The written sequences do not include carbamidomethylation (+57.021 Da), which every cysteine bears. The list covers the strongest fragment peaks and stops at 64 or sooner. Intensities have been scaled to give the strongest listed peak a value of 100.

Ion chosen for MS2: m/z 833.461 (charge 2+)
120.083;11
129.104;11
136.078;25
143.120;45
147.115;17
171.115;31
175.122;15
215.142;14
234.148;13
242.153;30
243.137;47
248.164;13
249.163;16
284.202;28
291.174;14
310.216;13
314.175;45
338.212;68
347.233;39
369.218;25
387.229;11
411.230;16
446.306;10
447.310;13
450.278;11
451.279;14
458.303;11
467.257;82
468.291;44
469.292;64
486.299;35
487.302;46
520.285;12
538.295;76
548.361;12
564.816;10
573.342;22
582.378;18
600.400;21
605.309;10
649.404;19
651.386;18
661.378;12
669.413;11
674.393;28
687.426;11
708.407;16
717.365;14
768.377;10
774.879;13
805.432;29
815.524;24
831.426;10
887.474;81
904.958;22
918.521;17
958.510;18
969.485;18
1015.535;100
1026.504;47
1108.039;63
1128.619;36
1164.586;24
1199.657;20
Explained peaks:
y9	1015.535
b4	467.257
y7	887.474
b5	538.295
b3	338.212
internal LEA	314.175
y10	1128.619
internal ALG	242.153
immonium Y	136.078
y11	1199.657
y8	958.510
b6	651.386
y1	147.115
b7	708.407
y3	411.230
a3	310.216
y2	248.164
b5-18	520.285
y5	661.378
y1-18	129.104
y10(2+)	564.816
Leading candidate: (-17.03)-QLLEALGAPEHLYTK
Match confidence: 99%
PTMs: cyclisation to pyroglutamate on the N-terminus
Formula: C77H120N18O23
Theoretical neutral mass: 1664.8774 Da
Intensity explained: 42%
Protein's organism: Brochothrix thermosphacta
Measured neutral mass: 1664.907 Da
Residues the ladder does not order: Q1-L3, P9-E10, H11-L12
Likely interfering peptide: GIIYNEFIDREDDIMTGIVER, 3+, precursor 833.43. Ions: b2 171.115, y1 175.122, b3 284.202, y5 573.342, y6 674.393, y7 805.432, y8 918.521

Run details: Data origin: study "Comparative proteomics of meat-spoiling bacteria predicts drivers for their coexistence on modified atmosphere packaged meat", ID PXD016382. Conditions of this sample: material: bacterial cells; medium: meat simulation medium; time: exponential growth phase. Proteins were digested with trypsin. MS instrument: Q Exactive HF-X | fragmentation: HCD.